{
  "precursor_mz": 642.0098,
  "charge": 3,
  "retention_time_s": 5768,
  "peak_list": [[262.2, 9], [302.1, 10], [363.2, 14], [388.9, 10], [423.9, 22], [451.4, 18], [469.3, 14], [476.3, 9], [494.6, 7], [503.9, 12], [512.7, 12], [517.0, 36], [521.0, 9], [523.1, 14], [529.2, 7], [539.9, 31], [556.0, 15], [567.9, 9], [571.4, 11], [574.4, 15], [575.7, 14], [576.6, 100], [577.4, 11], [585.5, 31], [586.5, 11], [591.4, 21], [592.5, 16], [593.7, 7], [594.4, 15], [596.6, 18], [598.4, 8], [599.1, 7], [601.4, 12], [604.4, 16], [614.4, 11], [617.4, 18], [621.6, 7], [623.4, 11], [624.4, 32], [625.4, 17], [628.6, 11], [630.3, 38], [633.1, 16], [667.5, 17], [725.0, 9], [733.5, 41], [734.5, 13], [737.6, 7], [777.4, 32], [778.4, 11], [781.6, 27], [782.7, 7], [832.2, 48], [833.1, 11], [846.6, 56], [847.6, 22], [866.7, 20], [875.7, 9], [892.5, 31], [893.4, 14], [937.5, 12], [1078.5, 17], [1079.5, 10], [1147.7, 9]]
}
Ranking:
#1 [TMTpro]-LSVEIWDWDLTSR, 99%
PTMs: a TMTpro tag on the N-terminus | Precursor error: +0.7 ppm | Bonds covered: 10 of 12 | From protein: Protein kinase C beta type (PRKCB, P05771) | Position in protein: 240-252 | Species: Homo sapiens | Measured neutral mass: 1923.008 Da
Ion assignments: 576.6 (a3), 846.6 (b5), 832.2 (b11^2), 733.5 (b4), 517.0 (b6^2), 777.4 (y6), 539.9 (y8^2), 892.5 (y7), 781.6 (b10^2), 847.6 (b5 iso1), 591.4 (y5), 866.7 (b12-H2O^2), 596.6 (y9^2), 667.5 (b8^2), 1078.5 (y8), 604.4 (b3), 574.4 (b7^2 or y5-NH3), 363.2 (y3), 893.4 (y7 iso1), 734.5 (b4 iso1), 778.4 (y6 iso1), 1079.5 (y8 iso1), 725.0 (b9^2), 262.2 (y2), 1147.7 (b7), 476.3 (y4), 875.7 (b12^2)

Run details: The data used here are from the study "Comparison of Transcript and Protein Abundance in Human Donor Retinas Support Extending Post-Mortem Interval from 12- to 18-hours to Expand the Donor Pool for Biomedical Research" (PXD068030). Origin (species): Homo sapiens. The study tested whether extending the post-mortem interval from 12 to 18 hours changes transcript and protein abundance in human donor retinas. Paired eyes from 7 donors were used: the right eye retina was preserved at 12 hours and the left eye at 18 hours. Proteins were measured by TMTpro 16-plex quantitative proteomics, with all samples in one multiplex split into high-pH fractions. Sample details: material: retina (macular punch inferior to fovea); mixed in multiplex: post-mortem interval 12 h and 18 h, 7 donors; fraction: high pH fraction 29% acetonitrile. Enzyme used for proteolysis: trypsin. The instrument in this experiment was Orbitrap Eclipse; ions were fragmented by CID. MS2 resolution: low (0.5 m/z tolerance).